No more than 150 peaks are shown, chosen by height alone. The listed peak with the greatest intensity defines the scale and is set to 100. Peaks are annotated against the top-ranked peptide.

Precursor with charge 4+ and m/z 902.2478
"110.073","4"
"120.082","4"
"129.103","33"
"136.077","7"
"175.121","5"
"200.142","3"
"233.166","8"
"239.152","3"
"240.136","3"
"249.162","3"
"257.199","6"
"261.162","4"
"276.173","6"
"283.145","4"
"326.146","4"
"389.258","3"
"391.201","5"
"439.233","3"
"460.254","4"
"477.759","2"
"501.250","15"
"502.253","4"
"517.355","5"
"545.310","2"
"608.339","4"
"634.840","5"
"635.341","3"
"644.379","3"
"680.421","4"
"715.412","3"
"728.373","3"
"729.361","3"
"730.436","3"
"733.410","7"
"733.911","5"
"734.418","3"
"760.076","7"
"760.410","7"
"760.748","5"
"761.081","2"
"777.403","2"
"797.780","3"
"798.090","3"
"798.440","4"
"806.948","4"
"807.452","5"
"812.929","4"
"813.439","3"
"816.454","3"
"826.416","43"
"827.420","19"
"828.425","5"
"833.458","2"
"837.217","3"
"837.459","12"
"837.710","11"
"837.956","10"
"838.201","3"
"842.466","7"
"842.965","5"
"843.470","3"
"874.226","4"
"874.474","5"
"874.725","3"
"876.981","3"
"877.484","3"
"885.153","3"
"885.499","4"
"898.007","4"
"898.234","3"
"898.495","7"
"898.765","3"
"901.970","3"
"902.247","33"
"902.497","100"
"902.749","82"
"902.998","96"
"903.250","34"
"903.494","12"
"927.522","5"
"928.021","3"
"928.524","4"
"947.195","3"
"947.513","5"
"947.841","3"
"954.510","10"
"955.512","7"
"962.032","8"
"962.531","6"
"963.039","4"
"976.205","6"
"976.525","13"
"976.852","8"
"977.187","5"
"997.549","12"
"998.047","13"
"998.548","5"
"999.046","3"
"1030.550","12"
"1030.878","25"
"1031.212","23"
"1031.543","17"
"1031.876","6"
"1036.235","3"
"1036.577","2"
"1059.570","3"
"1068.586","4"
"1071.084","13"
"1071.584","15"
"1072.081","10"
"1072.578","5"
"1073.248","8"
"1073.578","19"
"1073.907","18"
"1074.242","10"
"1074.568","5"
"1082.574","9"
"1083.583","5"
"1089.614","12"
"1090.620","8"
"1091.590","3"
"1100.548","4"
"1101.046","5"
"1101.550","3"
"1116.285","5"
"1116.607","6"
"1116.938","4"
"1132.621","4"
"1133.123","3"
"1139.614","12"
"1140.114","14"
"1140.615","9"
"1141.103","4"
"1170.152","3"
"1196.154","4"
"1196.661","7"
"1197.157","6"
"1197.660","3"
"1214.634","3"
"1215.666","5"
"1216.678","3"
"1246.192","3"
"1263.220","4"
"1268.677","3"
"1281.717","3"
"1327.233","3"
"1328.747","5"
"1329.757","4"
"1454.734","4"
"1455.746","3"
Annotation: 110.073: imm H; 120.082: imm F; 136.077: imm Y; 175.121: y1; 200.142: int KA; 233.166: a2; 257.199: int KK; 261.162: b2; 276.173: int FK; 389.258: b3; 477.759: y7++; 501.250: y3; 502.253: y3 iso1; 517.355: b4; 608.339: b10++; 634.840: y10++; 635.341: y10++ iso1; 680.421: b5; 729.361: y5; 733.410: b12++; 733.911: b12++ iso1; 734.418: b12++ iso2; 760.076: y20+++; 760.410: y20+++ iso1; 760.748: y20+++ iso2; 761.081: y20+++ iso3; 777.403: y13++; 797.780: y21+++; 798.440: b13-NH3++; 806.948: b13++; 807.452: b13++ iso1; 812.929: y14++; 826.416: y6; 827.420: y6 iso1; 828.425: y6 iso2; 833.458: b14-H2O++; 842.466: b14++; 842.965: b14++ iso1; 843.470: b14++ iso2; 876.981: y15++; 877.484: y15++ iso1; 902.247: parent++++; 902.497: parent++++ iso1; 902.749: parent++++ iso2; 902.998: parent++++ iso3; 927.522: b16++; 928.021: b16++ iso1; 928.524: b16++ iso2; 954.510: y7; 955.512: y7 iso1; 962.032: y17++; 962.531: y17++ iso1; 963.039: y17++ iso2; 997.549: y18++; 998.047: y18++ iso1; 998.548: y18++ iso2; 999.046: y18++ iso3; 1030.550: y27+++; 1030.878: y27+++ iso1; 1031.212: y27+++ iso2; 1031.543: y27+++ iso3; 1071.084: y19++; 1071.584: y19++ iso1; 1072.081: y19++ iso2; 1072.578: y19++ iso3; 1073.248: y28+++; 1073.578: y28+++ iso1; 1073.907: y28+++ iso2; 1074.242: y28+++ iso3; 1082.574: y8; 1083.583: y8 iso1; 1139.614: y20++; 1140.114: y20++ iso1; 1140.615: y20++ iso2; 1196.154: y21++; 1196.661: y21++ iso1; 1197.157: y21++ iso2; 1197.660: y21++ iso3; 1215.666: b10; 1216.678: b10 iso1; 1268.677: y10; 1328.747: b11; 1329.757: b11 iso1; 1454.734: y12; 1455.746: y12 iso1
Peptide: LFKKYSFMAVIHFAGLKAVGESVQKPLDYYR (99%)
Formula: C172H261N41O42S | Matched intensity: 72% | Cleavages seen: 20 of 30 | Source protein: UDP-glucose 4-epimerase (GALE, Q14376) | Protein's organism: Homo sapiens

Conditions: Sample: Homo sapiens. Digested with trypsin. Note that fragmentation was by HCD.